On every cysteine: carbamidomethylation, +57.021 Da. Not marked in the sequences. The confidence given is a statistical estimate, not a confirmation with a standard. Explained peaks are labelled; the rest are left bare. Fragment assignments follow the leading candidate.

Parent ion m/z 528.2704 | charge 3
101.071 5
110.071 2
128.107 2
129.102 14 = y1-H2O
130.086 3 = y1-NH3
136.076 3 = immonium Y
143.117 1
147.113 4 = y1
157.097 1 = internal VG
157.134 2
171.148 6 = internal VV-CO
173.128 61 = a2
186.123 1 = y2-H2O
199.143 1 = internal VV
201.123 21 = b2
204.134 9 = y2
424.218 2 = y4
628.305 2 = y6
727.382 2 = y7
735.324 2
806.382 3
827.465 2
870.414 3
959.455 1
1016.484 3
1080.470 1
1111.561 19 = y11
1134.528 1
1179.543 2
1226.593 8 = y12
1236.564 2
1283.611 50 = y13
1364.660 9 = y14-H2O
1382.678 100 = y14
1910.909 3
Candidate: TVVGDGNGRVGFGYGK - very high
Mods: none; Theoretical neutral mass: 1581.7900 Da; Error: -0.4 ppm; Share of listed intensity explained: 90%; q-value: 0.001; Protein match: Small ribosomal subunit protein uS5 (rpsE, P0A7W3); Protein positions: 37-52; Measured neutral mass: 1581.789 Da

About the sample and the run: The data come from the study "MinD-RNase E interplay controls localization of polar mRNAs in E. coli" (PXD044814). Material from Escherichia coli was analysed. Conditions of this sample: strain: chi1488 (minicell-producing); material: minicells (cell poles); extract: anti-GFP pull-down of MS2-GFP-bound RNA, on-bead tryptic digest. enzyme=trypsin. Instrument for these spectra: Q Exactive Plus. Peaks come from MaxQuant's processed lists, in which most multiply charged fragments are given as 1+.